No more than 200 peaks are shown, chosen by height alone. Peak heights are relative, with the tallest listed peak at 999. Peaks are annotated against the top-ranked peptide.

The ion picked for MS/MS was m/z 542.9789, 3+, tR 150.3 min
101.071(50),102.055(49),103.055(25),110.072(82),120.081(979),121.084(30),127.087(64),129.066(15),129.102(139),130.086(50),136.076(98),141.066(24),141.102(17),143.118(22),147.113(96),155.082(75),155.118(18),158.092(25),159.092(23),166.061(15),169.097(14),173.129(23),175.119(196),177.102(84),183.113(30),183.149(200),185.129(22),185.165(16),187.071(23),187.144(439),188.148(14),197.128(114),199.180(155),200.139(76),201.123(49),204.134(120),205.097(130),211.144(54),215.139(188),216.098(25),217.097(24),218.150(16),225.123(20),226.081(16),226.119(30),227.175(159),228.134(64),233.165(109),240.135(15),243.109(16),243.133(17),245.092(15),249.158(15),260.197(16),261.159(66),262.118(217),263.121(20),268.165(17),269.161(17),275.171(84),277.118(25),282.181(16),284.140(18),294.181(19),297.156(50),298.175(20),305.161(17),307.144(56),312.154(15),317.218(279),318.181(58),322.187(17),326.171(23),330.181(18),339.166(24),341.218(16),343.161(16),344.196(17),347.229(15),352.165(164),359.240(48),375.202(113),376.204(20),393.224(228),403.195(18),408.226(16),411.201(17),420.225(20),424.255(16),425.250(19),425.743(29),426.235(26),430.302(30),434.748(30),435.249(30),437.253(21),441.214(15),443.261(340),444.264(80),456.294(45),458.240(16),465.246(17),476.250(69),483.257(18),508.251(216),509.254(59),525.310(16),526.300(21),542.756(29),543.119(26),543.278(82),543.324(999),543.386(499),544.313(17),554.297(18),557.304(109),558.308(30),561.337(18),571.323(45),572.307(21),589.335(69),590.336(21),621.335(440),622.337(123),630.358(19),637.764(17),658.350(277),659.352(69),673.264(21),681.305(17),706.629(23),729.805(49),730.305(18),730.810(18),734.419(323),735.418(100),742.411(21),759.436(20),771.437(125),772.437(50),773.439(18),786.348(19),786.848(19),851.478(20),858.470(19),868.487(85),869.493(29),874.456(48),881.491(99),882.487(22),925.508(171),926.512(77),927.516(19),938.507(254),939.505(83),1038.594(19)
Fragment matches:
- immonium F, 120.081
- a2, 187.144
- y5, 443.261
- y7, 658.350
- b2, 215.139
- y10, 925.508
- y1-H2O, 129.102
- y8, 771.437
- b2-H2O, 197.128
- int. IFN, 375.202
- y6, 557.304
- y1, 147.113
- y9, 868.487
- y3, 275.171
- y5 isotope, 444.264
- y10 isotope, 926.512
- y2-H2O, 200.139
- y7 isotope, 659.352
- b5, 589.335
- b4, 476.250
- int. PAGA, 297.156
- y8 isotope, 772.437
- y1-NH3, 130.086
- y2-NH3, 201.123
- b5-H2O, 571.323
- y9++, 434.748
- immonium F isotope, 121.084
- y6 isotope, 558.308
- y9++ isotope, 435.249
- int. PAG, 226.119
- y9 isotope, 869.493
- y9-H2O++, 425.743
- y5-NH3, 426.235
- b7-NH3, 742.411
- b5-NH3, 572.307
- b5 isotope, 590.336
- b7, 759.436
- int. IFN isotope, 376.204
- y10 2nd isotope, 927.516
- y11, 1038.594
- y8 2nd isotope, 773.439
- a5, 561.337
- int. LGP, 268.165
- b3-H2O, 344.196
- int. NLL, 341.218
- b4-H2O, 458.240
- y2, 218.150
- a2 isotope, 188.148
Plausible peptides:
#1 TIFNLLGPLTNPAGAK: confident
Matched intensity: 37%
Backbone bonds with an ion: 12 of 15
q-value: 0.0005
Likely interfering peptide: FGFLLDAFR/2 at m/z 543.29, with y1 175.119, b2 205.097, y2 322.187, b3 352.165, y3 393.224, b4 465.246, y4 508.251, y5 621.335, y6 734.419, y7 881.491, y8 938.507

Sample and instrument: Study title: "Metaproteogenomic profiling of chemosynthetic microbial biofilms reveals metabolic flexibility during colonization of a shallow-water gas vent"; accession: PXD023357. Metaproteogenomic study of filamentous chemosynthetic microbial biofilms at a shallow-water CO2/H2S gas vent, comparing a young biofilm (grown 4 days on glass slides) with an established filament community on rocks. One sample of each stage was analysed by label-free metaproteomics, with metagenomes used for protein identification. Conditions of this sample: organism: microbial mat metagenome (Epsilon- and Gammaproteobacteria); material: filamentous microbial biofilm; setting: shallow-water marine gas vent, about 3 m depth; extract: total protein, Laemmli buffer and urea, in-gel trypsin digest; method: label-free nanoLC-MS/MS, C18, Q Exactive HF, data-dependent acquisition. Digestion of the proteins employed trypsin.